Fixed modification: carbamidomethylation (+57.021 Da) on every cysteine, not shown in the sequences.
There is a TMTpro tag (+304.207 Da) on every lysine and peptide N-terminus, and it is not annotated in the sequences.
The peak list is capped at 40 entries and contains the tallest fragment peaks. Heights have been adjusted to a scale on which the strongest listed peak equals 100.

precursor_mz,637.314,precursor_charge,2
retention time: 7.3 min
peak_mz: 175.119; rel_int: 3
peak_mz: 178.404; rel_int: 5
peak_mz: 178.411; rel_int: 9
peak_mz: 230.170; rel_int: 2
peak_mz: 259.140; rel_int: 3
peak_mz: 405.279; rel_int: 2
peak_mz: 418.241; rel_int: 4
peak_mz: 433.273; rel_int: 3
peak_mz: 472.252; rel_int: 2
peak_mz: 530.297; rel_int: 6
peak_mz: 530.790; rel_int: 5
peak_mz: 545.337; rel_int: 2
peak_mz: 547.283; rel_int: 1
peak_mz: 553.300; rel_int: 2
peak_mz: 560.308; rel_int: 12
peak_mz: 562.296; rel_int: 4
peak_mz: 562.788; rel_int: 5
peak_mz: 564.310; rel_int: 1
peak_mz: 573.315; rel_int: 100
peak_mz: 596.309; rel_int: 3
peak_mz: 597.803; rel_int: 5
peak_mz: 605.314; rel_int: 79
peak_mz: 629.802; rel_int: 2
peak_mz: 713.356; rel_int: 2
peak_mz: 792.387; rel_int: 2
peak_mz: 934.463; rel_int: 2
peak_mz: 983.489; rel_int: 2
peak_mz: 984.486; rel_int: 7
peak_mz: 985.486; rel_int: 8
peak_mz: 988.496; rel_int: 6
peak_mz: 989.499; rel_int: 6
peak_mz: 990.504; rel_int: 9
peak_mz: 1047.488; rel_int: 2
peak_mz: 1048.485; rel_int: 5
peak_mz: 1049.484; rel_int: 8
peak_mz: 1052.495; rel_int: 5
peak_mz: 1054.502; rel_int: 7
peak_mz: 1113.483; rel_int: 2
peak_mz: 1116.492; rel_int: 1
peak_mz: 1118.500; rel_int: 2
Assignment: QM[Oxidation]M[Oxidation]EAATR
Confidence: highly likely
Matched intensity: 31%; Cleavages seen: 4 of 7; Precursor neutral mass: 1272.613 Da; Order not fixed by the main ion series: A5-T7
Fragment matches: y1 at 175.119; y2-NH3 at 259.140; a1 at 405.279; y4 at 418.241; b1 at 433.273; y5 at 547.283; b2-H2O at 562.296; parent-CH4SO²⁺ at 605.314; b4-CH4SO at 792.387; b6-CH4SO at 934.463

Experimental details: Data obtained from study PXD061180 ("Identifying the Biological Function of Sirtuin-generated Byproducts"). Taxonomy: Homo sapiens. Proteolysis: trypsin. Instrument: Orbitrap Fusion Lumos; fragmentation: HCD.